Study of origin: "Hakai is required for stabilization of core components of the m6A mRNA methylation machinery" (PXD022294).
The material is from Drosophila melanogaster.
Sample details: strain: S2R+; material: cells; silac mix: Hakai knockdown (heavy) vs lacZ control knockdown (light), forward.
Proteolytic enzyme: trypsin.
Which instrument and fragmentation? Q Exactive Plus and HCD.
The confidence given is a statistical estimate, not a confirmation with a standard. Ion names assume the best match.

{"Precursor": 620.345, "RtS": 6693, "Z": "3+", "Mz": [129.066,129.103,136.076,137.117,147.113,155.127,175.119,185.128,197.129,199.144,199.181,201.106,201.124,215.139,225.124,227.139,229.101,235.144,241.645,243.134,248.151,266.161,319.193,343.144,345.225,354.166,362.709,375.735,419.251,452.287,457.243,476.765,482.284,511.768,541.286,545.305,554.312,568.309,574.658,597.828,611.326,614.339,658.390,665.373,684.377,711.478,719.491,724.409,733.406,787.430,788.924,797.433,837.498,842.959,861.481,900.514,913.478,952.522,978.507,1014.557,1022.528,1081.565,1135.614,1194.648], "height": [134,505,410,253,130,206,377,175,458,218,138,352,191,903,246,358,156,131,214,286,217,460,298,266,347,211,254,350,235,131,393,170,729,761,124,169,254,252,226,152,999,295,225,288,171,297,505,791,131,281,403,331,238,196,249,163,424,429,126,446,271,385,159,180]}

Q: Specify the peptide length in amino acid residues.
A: Peptide length = 16 residues.

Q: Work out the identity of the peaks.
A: y1 +R at 175.119 | y3 +AV at 345.225 | y4 +H at 482.284 | y4++ at 241.645 | y5 +E at 611.326 | y6 +L at 724.409 | y6++ at 362.709 | y7 +L at 837.498 | y7++ at 419.251 | y8 +D at 952.522 | y8++ at 476.765 | y9 +E at 1081.565 | y9++ at 541.286 | y10 +L at 1194.648 | y10++ at 597.828 | y13++ +TGI at 733.406 | y14++ +Q at 797.433 | y15++ +K at 861.481 | y15+++ at 574.658 | b2 +HK at 266.161 | b6 at 665.373 | b9 +LED at 1022.528 | b9++ at 511.768 | b10 +L at 1135.614 | b10++ at 568.309 | b15++ at 842.959 | y14-NH3++ at 788.924 | b2-H2O at 248.151 | precursor-H2O+++ at 614.339 | internal-LE-CO at 215.139 | internal-LE-H2O at 225.124 | internal-LE at 243.134

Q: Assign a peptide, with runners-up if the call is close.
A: HKQTGILEDLLEHAVR
Confidence: 99%